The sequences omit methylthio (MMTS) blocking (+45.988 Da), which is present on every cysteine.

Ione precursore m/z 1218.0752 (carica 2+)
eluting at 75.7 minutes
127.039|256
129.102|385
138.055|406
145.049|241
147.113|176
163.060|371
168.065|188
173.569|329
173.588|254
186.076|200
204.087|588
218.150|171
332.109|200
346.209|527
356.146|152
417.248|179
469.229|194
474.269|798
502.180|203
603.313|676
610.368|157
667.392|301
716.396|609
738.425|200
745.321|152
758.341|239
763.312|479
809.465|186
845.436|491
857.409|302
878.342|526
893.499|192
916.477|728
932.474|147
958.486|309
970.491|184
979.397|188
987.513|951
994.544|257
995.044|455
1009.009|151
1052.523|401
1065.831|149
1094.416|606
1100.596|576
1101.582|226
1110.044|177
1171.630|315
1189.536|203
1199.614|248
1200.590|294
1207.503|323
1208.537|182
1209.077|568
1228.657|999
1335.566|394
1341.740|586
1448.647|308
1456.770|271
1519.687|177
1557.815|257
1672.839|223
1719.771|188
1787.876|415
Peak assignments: 147.113 [y(1)], 218.150 [y(2)], 346.209 [y(4)], 417.248 [y(5)], 474.269 [y(6)], 603.313 [y(7)], 716.396 [y(8)], 845.436 [y(9)], 916.477 [y(10)], 987.513 [y(11)], 1100.596 [y(12)], 1171.630 [y(13)], 1228.657 [y(14)], 1341.740 [y(15)], 1456.770 [y(16)], 1557.815 [y(17)], 1672.839 [y(18)], 1787.876 [y(19)], 958.486 [y(20)^2], 1009.009 [y(21)^2], 1052.523 [y(22)^2], 1110.044 [y(23)^2], 332.109 [b(3)], 763.312 [b(7)], 878.342 [b(8)], 979.397 [b(9)], 1094.416 [b(10)], 1207.503 [b(11)], 1335.566 [b(13)], 1448.647 [b(14)], 1519.687 [b(15)], 1719.771 [b(17)], 129.102 [y(1)-18], 970.491 [y(11)-17], 502.180 [b(5)-18], 1209.077 [prec-18^2]
Leading candidate: SEDSTKDDTDLGALAAEIEGAGAAK, 99%
Mods: none
Elemental formula: C99H163N27O44
Calculated mass: 2434.1347 Da
Error: +0.5 ppm
Share of listed intensity explained: 68%
Observed mass: 2434.136 Da
Residues whose order the peaks leave open: S1-E2, G22-A23

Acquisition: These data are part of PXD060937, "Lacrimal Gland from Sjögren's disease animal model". The sample under study is from Mus musculus. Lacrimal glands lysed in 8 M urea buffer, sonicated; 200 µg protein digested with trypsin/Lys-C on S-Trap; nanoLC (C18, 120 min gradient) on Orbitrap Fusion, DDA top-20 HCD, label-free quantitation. Sample details: material: lacrimal gland; strain: BALB/c; health: healthy control; time: 38 weeks of age; extract: urea lysate, S-Trap tryptic digest. Enzyme: trypsin. Recorded with HCD fragmentation (instrument: Orbitrap Fusion ETD).